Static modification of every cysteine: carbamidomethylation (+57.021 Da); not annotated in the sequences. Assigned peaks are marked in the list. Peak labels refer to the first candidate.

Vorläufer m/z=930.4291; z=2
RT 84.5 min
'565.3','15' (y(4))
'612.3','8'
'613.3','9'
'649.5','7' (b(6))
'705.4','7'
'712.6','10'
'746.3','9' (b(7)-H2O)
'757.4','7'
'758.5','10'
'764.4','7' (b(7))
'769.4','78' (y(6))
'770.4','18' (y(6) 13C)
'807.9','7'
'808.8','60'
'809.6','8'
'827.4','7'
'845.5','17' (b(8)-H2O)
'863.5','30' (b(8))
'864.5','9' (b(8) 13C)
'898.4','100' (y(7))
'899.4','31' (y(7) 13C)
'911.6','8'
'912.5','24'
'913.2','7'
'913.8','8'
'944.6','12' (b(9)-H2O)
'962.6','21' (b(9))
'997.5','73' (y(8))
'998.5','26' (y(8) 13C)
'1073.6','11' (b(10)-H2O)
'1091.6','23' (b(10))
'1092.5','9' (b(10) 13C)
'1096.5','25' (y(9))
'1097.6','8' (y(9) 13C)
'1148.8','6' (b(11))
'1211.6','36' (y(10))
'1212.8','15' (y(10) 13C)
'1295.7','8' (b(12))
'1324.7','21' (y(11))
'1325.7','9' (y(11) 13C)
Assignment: GFTTELDVVEGM[Oxidation]QFDR
Confidence: almost certain
Modified residues: oxidation on M12 | Theoretical neutral mass: 1858.8407 Da | Precursor error: +1.6 ppm | Share of listed intensity explained: 78% | Bonds covered: 8 of 15 | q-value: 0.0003 | Organism: Thermaerobacillus caldiproteolyticus | Observed mass: 1858.844 Da | Stretches of unproven order: G1-E5, Q13-R16

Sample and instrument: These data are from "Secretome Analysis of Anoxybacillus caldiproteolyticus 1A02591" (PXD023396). Sample from Thermaerobacillus caldiproteolyticus. Secreted proteases of a thermophilic deep-sea hydrothermal vent bacterium were surveyed to understand its role in organic nitrogen degradation. The strain was grown in casein medium and the culture supernatant proteome was analysed in a single run. The sample: strain: 1A02591; material: culture supernatant (secretome); medium: casein medium (0.3% casein, 0.2% yeast extract, artificial seawater, pH 7.5); time: 12 h growth at 55°C; extract: TCA/acetone precipitated proteins, trypsin digest; genome: JAEILW000000000. Peptides were produced with trypsin as the protease. Mass spectrometer: LTQ Orbitrap Elite. Fragmentation method: CID. Fragment tolerance: 0.5 m/z.